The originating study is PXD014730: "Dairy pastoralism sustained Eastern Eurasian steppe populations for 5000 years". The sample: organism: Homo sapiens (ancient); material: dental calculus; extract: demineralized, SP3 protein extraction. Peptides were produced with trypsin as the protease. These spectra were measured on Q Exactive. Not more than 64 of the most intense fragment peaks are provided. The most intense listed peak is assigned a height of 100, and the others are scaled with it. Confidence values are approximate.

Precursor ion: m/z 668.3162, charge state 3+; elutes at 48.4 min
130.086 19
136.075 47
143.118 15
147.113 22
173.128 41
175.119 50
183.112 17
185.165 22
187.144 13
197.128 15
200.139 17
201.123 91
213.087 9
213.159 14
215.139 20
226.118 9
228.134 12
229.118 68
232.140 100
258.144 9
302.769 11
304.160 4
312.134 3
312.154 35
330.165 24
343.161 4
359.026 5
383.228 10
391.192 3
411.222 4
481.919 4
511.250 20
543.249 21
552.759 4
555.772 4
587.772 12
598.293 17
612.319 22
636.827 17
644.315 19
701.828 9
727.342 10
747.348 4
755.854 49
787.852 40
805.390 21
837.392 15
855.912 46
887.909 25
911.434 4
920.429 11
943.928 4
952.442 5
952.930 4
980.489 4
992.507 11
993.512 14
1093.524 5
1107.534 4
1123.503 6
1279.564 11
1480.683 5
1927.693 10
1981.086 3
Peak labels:
232.140  y2
201.123  a2
229.118  b2
175.119  y1
755.854  y14-64^2
855.912  y16-64^2
787.852  y14^2
312.154  b3-18
887.909  y16^2
330.165  b3
612.319  y11-64^2
805.390  y15-64^2
644.315  y11^2
598.293  y6
837.392  y15^2
587.772  y10^2
701.828  y12^2
258.144  internal TVG
213.087  internal PD
411.222  b4-18
555.772  y10-64^2
Hits:
  VETVGDDISWM(+15.99)RPGPDGR | very high, 98%
Elemental formula: C84H131N25O30S
Theoretical neutral mass: 2001.9214 Da
Error: +2.7 ppm
Matched intensity: 57%
Bonds covered: 9 of 17